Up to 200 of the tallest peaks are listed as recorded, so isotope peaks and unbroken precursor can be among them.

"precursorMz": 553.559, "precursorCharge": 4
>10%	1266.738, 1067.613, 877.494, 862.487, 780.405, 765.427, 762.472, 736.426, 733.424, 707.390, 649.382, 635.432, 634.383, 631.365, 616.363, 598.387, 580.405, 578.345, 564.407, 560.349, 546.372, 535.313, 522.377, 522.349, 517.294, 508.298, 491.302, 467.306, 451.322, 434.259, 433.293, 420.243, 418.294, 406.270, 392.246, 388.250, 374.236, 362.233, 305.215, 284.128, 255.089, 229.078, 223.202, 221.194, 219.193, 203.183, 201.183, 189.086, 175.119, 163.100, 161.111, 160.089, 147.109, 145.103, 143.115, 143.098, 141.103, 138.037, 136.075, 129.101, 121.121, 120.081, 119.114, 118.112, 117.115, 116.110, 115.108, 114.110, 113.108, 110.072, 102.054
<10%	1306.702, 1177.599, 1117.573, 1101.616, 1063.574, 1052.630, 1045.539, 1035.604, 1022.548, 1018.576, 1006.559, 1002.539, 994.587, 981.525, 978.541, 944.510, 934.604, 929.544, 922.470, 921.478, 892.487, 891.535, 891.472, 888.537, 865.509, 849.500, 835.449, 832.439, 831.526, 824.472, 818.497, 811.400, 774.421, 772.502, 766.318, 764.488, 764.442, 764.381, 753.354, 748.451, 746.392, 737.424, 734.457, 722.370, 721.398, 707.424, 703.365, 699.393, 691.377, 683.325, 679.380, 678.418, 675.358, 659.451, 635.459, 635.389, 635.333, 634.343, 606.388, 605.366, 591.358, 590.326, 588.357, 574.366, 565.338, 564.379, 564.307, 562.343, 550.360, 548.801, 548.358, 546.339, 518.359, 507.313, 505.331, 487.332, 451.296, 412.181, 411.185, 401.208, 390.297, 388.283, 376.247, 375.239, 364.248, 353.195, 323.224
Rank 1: [iTRAQ8plex]-ETVVESNMPGEVIAK[iTRAQ8plex] - 0.99
PTMs: an iTRAQ 8-plex tag on the N-terminus and an iTRAQ 8-plex tag on K15
Formula: C82[13C]14H163N23[15N]2O31S
Monoisotopic mass: 2210.2078 Da
Precursor neutral mass: 2210.207 Da
Residues whose order the peaks leave open: V4-E5, S6-N7, M8-V12
Marked peaks: 451.322 = y1, 116.110 = tag reporter, 121.121 = tag reporter, 118.112 = tag reporter, 117.115 = tag reporter, 115.108 = tag reporter, 119.114 = tag reporter, 113.108 = tag reporter, 114.110 = tag reporter, 305.215 = whole tag, 102.054 = E immonium, 522.349 = y2, 434.259 = b1, 517.294 = b2-H2O, 634.383 = b3, 406.270 = a1, 616.363 = b3-H2O, 535.313 = b2, 635.432 = y3, 862.487 = b5, 606.388 = a3, 505.331 = y2-NH3, 507.313 = a2, 1063.574 = b7, 1177.599 = b8-NH3, 1045.539 = b7-H2O, 635.389 = b3 iso1

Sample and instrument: Organism(s): Arachis hypogaea. The sample: run type: fraction series; material: shell; extract: high-pH reversed-phase peptide fraction; itraq channels: mixed treatment conditions. The enzyme used for digestion was trypsin. Measurements were performed with TripleTOF 5600 as the instrument.